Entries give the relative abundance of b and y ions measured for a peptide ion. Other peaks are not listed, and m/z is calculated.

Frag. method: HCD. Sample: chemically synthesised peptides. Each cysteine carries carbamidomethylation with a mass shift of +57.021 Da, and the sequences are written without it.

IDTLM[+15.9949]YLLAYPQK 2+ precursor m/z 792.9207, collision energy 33
m/z 147.113 (I=1000)[y1] m/z 229.118 (I=237)[b2] m/z 275.171 (I=95)[y2]
m/z 330.166 (I=147)[b3] m/z 372.224 (I=497)[y3] m/z 535.287 (I=183)[y4]
m/z 606.325 (I=104)[y5] m/z 719.409 (I=179)[y6] m/z 832.493 (I=338)[y7]
m/z 995.556 (I=119)[y8] m/z 1142.591 (I=76)[y9]

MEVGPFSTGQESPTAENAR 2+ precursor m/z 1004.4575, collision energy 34
m/z 175.119 (I=913)[y1] m/z 261.090 (I=520)[b2] m/z 360.199 (I=215)[y3]
m/z 758.379 (I=723)[y7] m/z 796.371 (I=226)[y15^2] m/z 845.411 (I=796)[y8]
m/z 974.454 (I=411)[y9] m/z 1102.512 (I=193)[y10] m/z 1159.534 (I=1000)[y11]
m/z 1260.582 (I=643)[y12] m/z 1347.614 (I=545)[y13] m/z 1648.716 (I=200)[b16]
m/z 1648.756 (I=200)[y16]

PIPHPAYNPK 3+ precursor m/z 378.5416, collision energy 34
m/z 147.113 (I=343)[y1] m/z 211.144 (I=258)[b2] m/z 244.166 (I=1000)[y2]
m/z 307.176 (I=41)[b6^2] m/z 308.197 (I=21)[b3] m/z 345.184 (I=124)[y6^2]
m/z 358.208 (I=209)[y3] m/z 413.714 (I=73)[y7^2] m/z 445.256 (I=91)[b4]
m/z 521.272 (I=133)[y4] m/z 592.309 (I=272)[y5] m/z 689.362 (I=770)[y6]

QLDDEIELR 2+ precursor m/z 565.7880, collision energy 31
m/z 175.119 (I=475)[y1] m/z 242.150 (I=259)[b2] m/z 288.203 (I=814)[y2]
m/z 357.177 (I=25)[b3] m/z 417.246 (I=8)[y3] m/z 445.217 (I=16)[y7^2]
m/z 501.759 (I=2)[y8^2] m/z 530.330 (I=5)[y4] m/z 889.426 (I=1000)[y7]
m/z 956.457 (I=14)[b8] m/z 1002.510 (I=85)[y8]

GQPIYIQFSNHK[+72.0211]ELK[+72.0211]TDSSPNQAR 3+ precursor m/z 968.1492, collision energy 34
m/z 175.119 (I=613)[y1] m/z 186.087 (I=648)[b2] m/z 246.156 (I=143)[y2]
m/z 283.140 (I=133)[b3] m/z 293.159 (I=65)[y5^2] m/z 374.215 (I=586)[y3]
m/z 396.224 (I=69)[b4] m/z 559.287 (I=91)[b5] m/z 585.310 (I=513)[y5]
m/z 672.342 (I=189)[y6] m/z 759.374 (I=840)[y7] m/z 874.401 (I=523)[y8]
m/z 877.937 (I=152)[y14^2] m/z 934.958 (I=73)[y15^2] m/z 947.499 (I=105)[b8]
m/z 975.449 (I=1000)[y9] m/z 978.474 (I=245)[y16^2] m/z 1052.009 (I=165)[y17^2]
m/z 1116.038 (I=119)[y18^2] m/z 1116.053 (I=119)[b18^2] m/z 1172.580 (I=212)[y19^2]
m/z 1175.565 (I=531)[y10] m/z 1254.112 (I=403)[y20^2] m/z 1288.649 (I=379)[y11]
m/z 1310.654 (I=124)[y21^2] m/z 1359.180 (I=237)[y22^2] m/z 1417.692 (I=308)[y12]
m/z 1617.808 (I=328)[y13] m/z 1955.942 (I=85)[y16]

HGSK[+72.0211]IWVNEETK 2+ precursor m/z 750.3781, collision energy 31
m/z 147.113 (I=950)[y1] m/z 195.088 (I=988)[b2] m/z 248.160 (I=1000)[y2]
m/z 282.120 (I=215)[b3] m/z 377.203 (I=227)[y3] m/z 440.737 (I=28)[b7^2]
m/z 453.222 (I=25)[y7^2] m/z 482.236 (I=335)[b4] m/z 497.759 (I=87)[b8^2]
m/z 506.246 (I=158)[y4] m/z 595.320 (I=759)[b5] m/z 620.289 (I=190)[y5]
m/z 719.357 (I=376)[y6] m/z 781.399 (I=413)[b6] m/z 880.468 (I=263)[b7]
m/z 905.436 (I=548)[y7] m/z 994.510 (I=141)[b8] m/z 1018.520 (I=208)[y8]
m/z 1123.553 (I=220)[b9] m/z 1218.636 (I=35)[y9] m/z 1252.596 (I=206)[b10]
m/z 1305.668 (I=405)[y10] m/z 1362.690 (I=601)[y11]

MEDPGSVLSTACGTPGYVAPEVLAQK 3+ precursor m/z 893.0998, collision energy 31
m/z 147.113 (I=119)[y1] m/z 261.090 (I=158)[b2] m/z 275.171 (I=67)[y2]
m/z 344.205 (I=4)[y6^2] m/z 346.208 (I=202)[y3] m/z 376.117 (I=336)[b3]
m/z 392.732 (I=126)[y7^2] m/z 459.293 (I=250)[y4] m/z 473.170 (I=103)[b4]
m/z 530.192 (I=28)[b5] m/z 558.361 (I=93)[y5] m/z 559.316 (I=5)[y10^2]
m/z 617.224 (I=59)[b6] m/z 636.353 (I=334)[y12^2] m/z 687.404 (I=76)[y6]
m/z 716.292 (I=278)[b7] m/z 784.456 (I=1000)[y7] m/z 795.403 (I=14)[y15^2]
m/z 829.376 (I=426)[b8] m/z 855.493 (I=605)[y8] m/z 881.446 (I=16)[y17^2]
m/z 916.408 (I=105)[b9] m/z 924.962 (I=26)[y18^2] m/z 954.562 (I=411)[y9]
m/z 981.504 (I=7)[y19^2] m/z 1017.456 (I=28)[b10] m/z 1074.554 (I=28)[y21^2]
m/z 1088.493 (I=67)[b11] m/z 1117.625 (I=4)[y10] m/z 1151.591 (I=9)[y23^2]
m/z 1174.647 (I=126)[y11] m/z 1209.104 (I=12)[y24^2] m/z 1271.699 (I=628)[y12]
m/z 1273.626 (I=7)[y25^2] m/z 1305.545 (I=23)[b13] m/z 1372.747 (I=28)[y13]
m/z 1406.593 (I=75)[b14] m/z 1429.769 (I=65)[y14]

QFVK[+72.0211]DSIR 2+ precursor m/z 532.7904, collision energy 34
m/z 175.119 (I=418)[y1] m/z 276.134 (I=96)[b2] m/z 288.203 (I=95)[y2]
m/z 345.693 (I=112)[y5^2] m/z 375.203 (I=61)[b3] m/z 375.235 (I=480)[y3]
m/z 395.227 (I=114)[y6^2] m/z 490.262 (I=696)[y4] m/z 690.378 (I=1000)[y5]
m/z 789.446 (I=879)[y6] m/z 936.515 (I=154)[y7]

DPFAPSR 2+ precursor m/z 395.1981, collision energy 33
m/z 175.119 (I=551)[y1] m/z 213.087 (I=298)[b2] m/z 262.151 (I=60)[y2]
m/z 337.685 (I=87)[y6^2] m/z 359.204 (I=922)[y3] m/z 360.155 (I=132)[b3]
m/z 430.241 (I=864)[y4] m/z 431.193 (I=20)[b4] m/z 577.309 (I=1000)[y5]
m/z 674.362 (I=40)[y6]

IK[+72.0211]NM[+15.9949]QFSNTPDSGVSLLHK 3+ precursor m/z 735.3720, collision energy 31
m/z 147.113 (I=241)[y1] m/z 284.172 (I=259)[y2] m/z 314.207 (I=462)[b2]
m/z 352.176 (I=257)[b5^2] m/z 397.256 (I=119)[y3] m/z 420.751 (I=9)[y8^2]
m/z 425.710 (I=103)[b6^2] m/z 428.250 (I=75)[b3] m/z 469.226 (I=141)[b7^2]
m/z 510.340 (I=107)[y4] m/z 526.790 (I=668)[y10^2] m/z 575.286 (I=160)[b4]
m/z 576.771 (I=211)[b9^2] m/z 577.314 (I=34)[y11^2] m/z 597.372 (I=292)[y5]
m/z 634.336 (I=477)[y12^2] m/z 696.440 (I=34)[y6] m/z 703.344 (I=374)[b5]
m/z 751.386 (I=95)[y14^2] m/z 753.462 (I=77)[y7] m/z 804.372 (I=9)[b14^2]
m/z 815.415 (I=8)[y15^2] m/z 840.494 (I=360)[y8] m/z 850.413 (I=136)[b6]
m/z 888.933 (I=43)[y16^2] m/z 904.430 (I=16)[b16^2] m/z 937.445 (I=7)[b7]
m/z 955.521 (I=324)[y9] m/z 960.972 (I=13)[b17^2] m/z 1051.488 (I=8)[b8]
m/z 1052.573 (I=1000)[y10] m/z 1152.535 (I=87)[b9] m/z 1153.621 (I=154)[y11]
m/z 1267.664 (I=114)[y12] m/z 1354.696 (I=47)[y13]

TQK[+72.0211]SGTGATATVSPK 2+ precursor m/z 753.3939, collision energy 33
m/z 147.113 (I=106)[y1] m/z 230.114 (I=414)[b2] m/z 244.166 (I=261)[y2]
m/z 331.198 (I=324)[y3] m/z 430.230 (I=363)[b3] m/z 430.266 (I=56)[y4]
m/z 517.262 (I=41)[b4] m/z 531.314 (I=124)[y5] m/z 574.283 (I=38)[b5]
m/z 602.351 (I=110)[y6] m/z 638.841 (I=79)[y13^2] m/z 703.398 (I=110)[y7]
m/z 774.436 (I=80)[y8] m/z 831.457 (I=337)[y9] m/z 932.505 (I=164)[y10]
m/z 989.526 (I=481)[y11] m/z 1076.558 (I=1000)[y12] m/z 1276.674 (I=649)[y13]

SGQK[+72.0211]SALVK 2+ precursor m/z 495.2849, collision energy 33
m/z 145.061 (I=354)[b2] m/z 147.113 (I=927)[y1] m/z 237.121 (I=11)[b4^2]
m/z 246.181 (I=488)[y2] m/z 273.119 (I=156)[b3] m/z 359.229 (I=43)[y6^2]
m/z 359.265 (I=212)[y3] m/z 423.258 (I=88)[y7^2] m/z 430.302 (I=207)[y4]
m/z 451.769 (I=67)[y8^2] m/z 473.235 (I=118)[b4] m/z 517.334 (I=938)[y5]
m/z 560.267 (I=14)[b5] m/z 631.305 (I=67)[b6] m/z 717.451 (I=1000)[y6]
m/z 744.389 (I=59)[b7] m/z 843.457 (I=14)[b8] m/z 845.509 (I=139)[y7]
m/z 902.531 (I=103)[y8]

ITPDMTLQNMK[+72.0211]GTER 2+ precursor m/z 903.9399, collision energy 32
m/z 175.119 (I=355)[y1] m/z 215.139 (I=329)[b2] m/z 304.162 (I=102)[y2]
m/z 405.209 (I=116)[y3] m/z 462.231 (I=547)[y4] m/z 558.259 (I=219)[b5]
m/z 574.790 (I=14)[y9^2] m/z 659.307 (I=38)[b6] m/z 662.347 (I=406)[y5]
m/z 673.328 (I=8)[b11^2] m/z 690.834 (I=15)[y11^2] m/z 752.363 (I=5)[b13^2]
m/z 772.391 (I=15)[b7] m/z 793.387 (I=285)[y6] m/z 796.874 (I=551)[y13^2]
m/z 847.398 (I=34)[y14^2] m/z 900.450 (I=3)[b8] m/z 907.430 (I=745)[y7]
m/z 1035.489 (I=1000)[y8] m/z 1148.573 (I=502)[y9] m/z 1249.620 (I=513)[y10]
m/z 1345.649 (I=3)[b11] m/z 1380.661 (I=221)[y11] m/z 1495.688 (I=144)[y12]
m/z 1503.718 (I=12)[b13] m/z 1592.741 (I=361)[y13] m/z 1693.788 (I=3)[y14]